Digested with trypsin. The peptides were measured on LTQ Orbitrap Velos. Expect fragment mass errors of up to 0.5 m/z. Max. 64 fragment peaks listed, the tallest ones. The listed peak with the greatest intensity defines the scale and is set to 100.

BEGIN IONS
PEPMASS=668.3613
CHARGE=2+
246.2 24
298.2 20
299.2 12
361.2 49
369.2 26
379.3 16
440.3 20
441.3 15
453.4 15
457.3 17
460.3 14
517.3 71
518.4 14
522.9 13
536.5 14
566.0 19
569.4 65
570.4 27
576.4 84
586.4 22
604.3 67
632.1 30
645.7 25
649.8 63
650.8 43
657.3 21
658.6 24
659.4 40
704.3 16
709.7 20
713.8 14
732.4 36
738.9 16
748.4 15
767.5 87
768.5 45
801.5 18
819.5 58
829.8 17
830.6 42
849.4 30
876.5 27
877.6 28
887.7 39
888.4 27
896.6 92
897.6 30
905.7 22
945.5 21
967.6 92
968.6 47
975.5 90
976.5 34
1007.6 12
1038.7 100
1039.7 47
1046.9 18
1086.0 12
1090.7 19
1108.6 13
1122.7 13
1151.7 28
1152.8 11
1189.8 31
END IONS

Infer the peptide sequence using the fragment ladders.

A neutral mass of 1334.708 Da follows from the precursor at m/z 668.3613 with charge 2+.

Start at 19.018 (water plus a proton) and follow the y series from the C-terminus:
y2 246.2: +227.2 = tentatively A + R, or K/Q + V, or L/I + N, order unknown
y3 361.2: +115.0 = D
y4 460.3: +99.1 = V
y5 517.3: +57.0 = G
y6 604.3: +87.0 = S
y7 767.5: +163.2 = Y
y8 896.6: +129.1 = E
y9 967.6: +71.0 = A
y10 1038.7: +71.1 = A
y11 1151.7: +113.0 = L/I
Step from the last y ion to MH+: 184.0 = tentatively A + L/I, or P + S, order unknown

Here is the b series, read from the N-terminus and starting from a proton (1.007):
b ion 298.2: +297.2 = tentatively C(+57.02) + H, order unknown
b ion 369.2: +71.0 = A
b ion 440.3: +71.1 = A
b ion 569.4: +129.1 = E
b ion 732.4: +163.0 = Y
b ion 819.5: +87.1 = S
b ion 876.5: +57.0 = G
b ion 975.5: +99.0 = V
b ion 1090.7: +115.2 = D
b ion 1189.8: +99.1 = V
Spacing between the final b ion and MH+ minus water: 127.9 = K/Q

Partial sequence: <184.0>LAAEYSGVDV(K/Q). Each L may be isoleucine.

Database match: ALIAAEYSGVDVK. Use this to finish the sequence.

184.0 Da is AL, whose residues add up to 184.121.
The peptide's calculated mass is 1334.708 Da.

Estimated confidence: very strong
Peaks accounted for: 246.2 y2; 361.2 y3; 460.3 y4; 517.3 y5; 604.3 y6; 767.5 y7; 896.6 y8; 967.6 y9; 1038.7 y10; 1151.7 y11; 576.4 y11²⁺; 298.2 b3; 369.2 b4; 440.3 b5; 569.4 b6; 732.4 b7; 819.5 b8; 876.5 b9; 975.5 b10; 1090.7 b11; 1189.8 b12; 586.4 y6-H2O; 801.5 b8-H2O; 659.4 precursor-H2O²⁺; 518.4 y5 M+1; 570.4 b6 M+1; 768.5 y7 M+1; 897.6 y8 M+1; 968.6 y9 M+1; 976.5 b10 M+1; 1039.7 y10 M+1; 1152.8 y11 M+1